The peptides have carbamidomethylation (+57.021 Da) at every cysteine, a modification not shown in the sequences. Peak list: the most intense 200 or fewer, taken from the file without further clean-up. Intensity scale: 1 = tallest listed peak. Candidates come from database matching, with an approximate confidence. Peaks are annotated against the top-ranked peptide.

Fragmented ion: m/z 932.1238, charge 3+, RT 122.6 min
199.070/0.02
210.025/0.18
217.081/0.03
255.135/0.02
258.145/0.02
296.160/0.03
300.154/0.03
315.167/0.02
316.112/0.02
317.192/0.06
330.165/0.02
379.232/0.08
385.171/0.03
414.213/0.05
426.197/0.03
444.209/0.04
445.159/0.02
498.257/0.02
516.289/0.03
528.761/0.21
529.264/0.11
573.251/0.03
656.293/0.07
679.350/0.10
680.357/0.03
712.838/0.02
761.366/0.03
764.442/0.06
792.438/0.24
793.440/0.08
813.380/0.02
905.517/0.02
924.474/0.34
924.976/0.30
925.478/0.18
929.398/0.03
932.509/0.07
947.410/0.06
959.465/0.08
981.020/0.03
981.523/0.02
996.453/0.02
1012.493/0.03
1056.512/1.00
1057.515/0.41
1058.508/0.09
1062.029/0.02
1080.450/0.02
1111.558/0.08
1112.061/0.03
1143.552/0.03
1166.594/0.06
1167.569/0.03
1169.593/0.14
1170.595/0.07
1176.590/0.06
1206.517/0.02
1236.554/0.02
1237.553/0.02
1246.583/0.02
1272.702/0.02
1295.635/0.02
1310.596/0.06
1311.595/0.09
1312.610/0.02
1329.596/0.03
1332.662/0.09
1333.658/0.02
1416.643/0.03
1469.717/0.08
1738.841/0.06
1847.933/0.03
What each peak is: y_3 +AAR 317.192 | y_7 761.366 | y_9 +PT 959.465 | y_10 +P 1056.512 | y_10 2+ 528.761 | y_11 +I 1169.593 | y_12 +Y 1332.662 | y_13 +H 1469.717 | y_17 1847.933 | y_17 2+ 924.474 | y_18 2+ +L 981.020 | y_20 2+ +TC 1111.558 | b_3 +SGL 258.145 | b_4 +G 315.167 | b_5 +E 444.209 | b_6 +E 573.251 | b_9 +TCL 947.410 | b_15 2+ 813.380 | b_16 +I 1738.841 | y_4-H2O 414.213 | y_21-NH3 2+ 1167.569 | b_5-H2O 426.197 | b_7-H2O 656.293 | b_9-H2O 929.398 | int(PPT) 296.160 | int(LGE) 300.154 | int(GEE) 316.112 | int(LPPA) 379.232 | int(PPAIH) 516.289 | int(PPAIHY) 679.350 | y_10 2+ 13C 529.264 | int(PPAIHY) 13C 680.357 | y_17 2+ 13C 924.976 | y_17 2+ 13C2 925.478 | y_18 2+ 13C 981.523 | y_10 13C 1057.515 | y_20 2+ 13C 1112.061 | y_11 13C 1170.595 | y_12 13C 1333.658
Matches:
1) SGLGEETCLPPAIHYIPPTPTMDAAR, 0.99
Elemental formula: C122H192N32O39S2 | Intensity explained: 73% | Bond coverage: 13 of 25 | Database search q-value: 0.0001 | Order not shown by the fragments: S1-L3, T7-C8, P10-I13, P18-T19, P20-D23, A24-R26

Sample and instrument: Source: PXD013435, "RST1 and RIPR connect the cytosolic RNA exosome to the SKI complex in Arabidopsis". The specimen is from Arabidopsis thaliana. Sample details: strain: Col-0; material: flower buds. The protease here was trypsin. Acquired on Q Exactive.